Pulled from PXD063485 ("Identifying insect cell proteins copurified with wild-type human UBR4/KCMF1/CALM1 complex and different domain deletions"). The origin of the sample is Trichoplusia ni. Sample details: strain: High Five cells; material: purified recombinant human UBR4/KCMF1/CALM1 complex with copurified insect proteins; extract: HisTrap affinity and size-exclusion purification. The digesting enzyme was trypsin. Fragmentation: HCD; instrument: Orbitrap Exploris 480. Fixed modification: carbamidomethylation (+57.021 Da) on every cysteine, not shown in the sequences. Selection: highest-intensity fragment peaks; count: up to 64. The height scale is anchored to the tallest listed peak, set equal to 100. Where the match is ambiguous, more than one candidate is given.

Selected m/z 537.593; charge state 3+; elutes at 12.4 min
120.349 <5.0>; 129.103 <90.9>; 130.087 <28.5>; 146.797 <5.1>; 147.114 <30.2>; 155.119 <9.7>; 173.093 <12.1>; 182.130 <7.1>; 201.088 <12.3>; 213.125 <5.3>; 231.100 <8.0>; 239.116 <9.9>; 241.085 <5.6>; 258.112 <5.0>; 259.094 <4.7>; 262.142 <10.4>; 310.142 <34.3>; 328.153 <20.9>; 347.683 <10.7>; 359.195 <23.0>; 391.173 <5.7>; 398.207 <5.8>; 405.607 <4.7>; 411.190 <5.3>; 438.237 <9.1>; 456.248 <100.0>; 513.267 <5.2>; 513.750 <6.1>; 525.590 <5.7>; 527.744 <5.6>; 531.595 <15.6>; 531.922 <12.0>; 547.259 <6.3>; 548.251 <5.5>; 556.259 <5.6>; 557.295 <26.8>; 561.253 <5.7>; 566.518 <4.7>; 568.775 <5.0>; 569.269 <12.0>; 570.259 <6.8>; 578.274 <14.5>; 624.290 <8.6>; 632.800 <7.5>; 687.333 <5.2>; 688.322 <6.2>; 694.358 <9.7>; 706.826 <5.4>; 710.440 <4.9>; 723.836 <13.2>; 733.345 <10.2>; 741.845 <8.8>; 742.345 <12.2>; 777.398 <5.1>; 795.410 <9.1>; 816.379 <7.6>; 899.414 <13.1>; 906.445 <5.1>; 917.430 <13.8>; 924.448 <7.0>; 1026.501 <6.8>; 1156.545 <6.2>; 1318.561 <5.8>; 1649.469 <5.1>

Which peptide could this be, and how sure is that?
1. KAEEQTETHTPPDK (confidence 0.99)

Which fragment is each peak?
129.103,y(1)-H2O
130.087,y(1)-NH3
147.114,y(1)
173.093,AE-CO internal
182.130,b(2)-H2O
201.088,AE internal
231.100,TE internal
239.116,TH internal
241.085,EE-H2O internal
258.112,EQ internal
259.094,EE internal
262.142,y(2)
310.142,PPD internal
347.683,y(6) 2+
359.195,y(3)
398.207,y(7) 2+
411.190,TPPD internal
438.237,y(4)-H2O
456.248,y(4)
527.744,b(9) 2+
531.595,precursor-H2O 3+
531.922,precursor-NH3 3+
557.295,y(5)
568.775,y(10)-NH3 2+
569.269,b(10)-H2O 2+
578.274,b(10) 2+
632.800,y(11)-H2O 2+
687.333,b(6)
694.358,y(6)
723.836,b(13)-H2O 2+
741.845,y(13) 2+
742.345,y(13) 2+ M+1
777.398,y(7)-H2O
795.410,y(7)
816.379,b(7)
899.414,b(8)-H2O
906.445,y(8)-H2O
917.430,b(8)
924.448,y(8)

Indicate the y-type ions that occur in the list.
y1, y2, y3, y4, y5, y6, y7, y8 and y13.